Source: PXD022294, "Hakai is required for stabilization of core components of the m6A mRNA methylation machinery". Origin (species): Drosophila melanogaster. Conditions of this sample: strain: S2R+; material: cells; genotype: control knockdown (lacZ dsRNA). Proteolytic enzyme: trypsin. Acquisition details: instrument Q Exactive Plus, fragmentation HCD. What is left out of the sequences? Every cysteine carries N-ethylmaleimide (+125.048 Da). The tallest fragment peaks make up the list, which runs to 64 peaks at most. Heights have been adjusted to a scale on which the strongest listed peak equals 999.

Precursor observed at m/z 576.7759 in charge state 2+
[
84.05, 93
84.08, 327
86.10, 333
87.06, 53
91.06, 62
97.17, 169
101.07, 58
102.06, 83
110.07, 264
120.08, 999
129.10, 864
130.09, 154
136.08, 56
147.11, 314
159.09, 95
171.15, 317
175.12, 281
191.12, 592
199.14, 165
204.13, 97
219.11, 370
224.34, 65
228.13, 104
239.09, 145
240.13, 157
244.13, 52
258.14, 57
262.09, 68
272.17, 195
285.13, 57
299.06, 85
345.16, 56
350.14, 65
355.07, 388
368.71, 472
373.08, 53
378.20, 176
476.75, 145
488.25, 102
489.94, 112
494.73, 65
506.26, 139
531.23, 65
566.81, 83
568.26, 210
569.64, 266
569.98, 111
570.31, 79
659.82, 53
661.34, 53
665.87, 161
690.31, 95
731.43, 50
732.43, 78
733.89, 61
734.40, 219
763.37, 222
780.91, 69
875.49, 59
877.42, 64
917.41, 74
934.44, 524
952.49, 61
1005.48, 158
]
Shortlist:
* FAGNWAQSSGK (99%)
Mass error: +1.1 ppm
Bond coverage: 8 of 10
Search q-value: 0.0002
Order not shown by the fragments: W5-A6
Peak identities: y1 = 147.11; y2 = 204.13; y4 = 378.20; y5 = 506.26; y7 = 763.37; y8 = 877.42; y9 = 934.44; y10 = 1005.48; b2 = 219.11; y1-H2O = 129.10; y1-NH3 = 130.09; y5-H2O = 488.25; y9-NH3 = 917.41; y10-NH3²⁺ = 494.73; a2 = 191.12; parent-NH3²⁺ = 568.26; Imm-Q-NH3 = 84.05; Imm-K-NH3 = 84.08; Imm-N = 87.06; Imm-Q = 101.07; Imm-F = 120.08; Imm-W = 159.09